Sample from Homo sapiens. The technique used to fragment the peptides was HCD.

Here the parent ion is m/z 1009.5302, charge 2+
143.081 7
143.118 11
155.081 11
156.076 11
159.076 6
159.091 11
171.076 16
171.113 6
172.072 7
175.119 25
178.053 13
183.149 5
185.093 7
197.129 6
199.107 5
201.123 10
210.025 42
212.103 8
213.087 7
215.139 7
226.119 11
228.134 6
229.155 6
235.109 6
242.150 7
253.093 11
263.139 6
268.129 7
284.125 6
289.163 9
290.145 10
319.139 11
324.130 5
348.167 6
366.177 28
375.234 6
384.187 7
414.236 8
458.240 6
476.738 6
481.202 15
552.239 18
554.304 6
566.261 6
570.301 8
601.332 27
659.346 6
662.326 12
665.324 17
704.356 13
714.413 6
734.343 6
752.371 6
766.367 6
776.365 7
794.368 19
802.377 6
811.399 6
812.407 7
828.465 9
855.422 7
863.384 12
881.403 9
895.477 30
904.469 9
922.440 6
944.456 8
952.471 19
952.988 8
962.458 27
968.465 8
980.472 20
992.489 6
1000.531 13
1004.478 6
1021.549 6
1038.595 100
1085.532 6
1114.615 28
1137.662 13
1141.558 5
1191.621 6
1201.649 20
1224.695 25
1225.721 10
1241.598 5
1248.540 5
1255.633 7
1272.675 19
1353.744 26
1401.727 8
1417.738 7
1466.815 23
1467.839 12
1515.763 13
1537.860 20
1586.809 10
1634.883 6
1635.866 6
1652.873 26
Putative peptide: LDHN[+0.9840]ALESVPLNLPESLR
Match probability: 0.99
Elemental formula: C88H144N24O30
Calculated monoisotopic mass: 2017.0480 Da
Error: -1.1 ppm
Bonds covered: 14 of 17
Source protein: Mimecan (OGN, P20774)
Position in protein: 220-237
Taxon: Homo sapiens
Residues whose order the peaks leave open: P10-L11, P14-E15, S16-L17
Assignments: y1+ 175.119, VP internal 197.129, a2+ 201.123, LN internal 228.134, DH internal 253.093, HN[+0.9840]A internal 324.130, b3-H2O+ 348.167, b3+ 366.177, y3+ 375.234, b4+ 481.202, b5+ 552.239, y5+ 601.332, b6+ 665.324, y6+ 714.413, b7-H2O+ 776.365, b7+ 794.368, y7+ 828.465, b8-H2O+ 863.384, b8+ 881.403, y16++ 895.477, a9+ 952.471, y17++ 952.988, b9-H2O+ 962.458, b9+ 980.472, p-H2O++ 1000.531, y9+ 1038.595, y10+ 1137.662, y11+ 1224.695, y12+ 1353.744, b13+ 1417.738, y13+ 1466.815, y14+ 1537.860, y15-H2O+ 1634.883, y15-NH3+ 1635.866, y15+ 1652.873